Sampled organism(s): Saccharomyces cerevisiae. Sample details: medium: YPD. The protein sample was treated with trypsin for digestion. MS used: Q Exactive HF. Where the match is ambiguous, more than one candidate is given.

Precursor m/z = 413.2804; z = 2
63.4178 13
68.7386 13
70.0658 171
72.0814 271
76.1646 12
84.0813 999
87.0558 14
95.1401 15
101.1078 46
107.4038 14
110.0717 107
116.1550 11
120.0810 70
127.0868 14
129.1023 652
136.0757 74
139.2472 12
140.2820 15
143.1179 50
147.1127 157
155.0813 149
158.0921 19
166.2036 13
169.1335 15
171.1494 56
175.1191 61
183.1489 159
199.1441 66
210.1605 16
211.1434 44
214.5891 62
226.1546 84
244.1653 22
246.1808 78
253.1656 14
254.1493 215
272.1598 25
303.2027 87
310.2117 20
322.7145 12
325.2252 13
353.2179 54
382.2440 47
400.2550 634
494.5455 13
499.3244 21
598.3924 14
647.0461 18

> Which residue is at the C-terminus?
K, that is, lysine.

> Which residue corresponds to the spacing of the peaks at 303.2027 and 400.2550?
The gap comes to 97.0523. The residue that fits is proline (P), residue mass 97.0528.

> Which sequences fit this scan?
KVVVPGVK
Assignment confidence: 99%

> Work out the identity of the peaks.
{"70.0658": "Imm-P", "72.0814": "Imm-V", "84.0813": "Imm-K-NH3", "101.1078": "a1", "129.1023": "y1-H2O", "147.1127": "y1", "210.1605": "b2-H2O", "211.1434": "b2-NH3", "246.1808": "y2", "254.1493": "internal VPG", "303.2027": "y3", "310.2117": "b3-NH3", "353.2179": "internal VVPG", "382.2440": "y4-H2O", "400.2550": "y4", "499.3244": "y5", "598.3924": "y6"}

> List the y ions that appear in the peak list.
y1, y2, y3, y4, y5 and y6.

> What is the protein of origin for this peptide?
Heat shock protein 26 (HSP26, P15992), residues 107 to 114.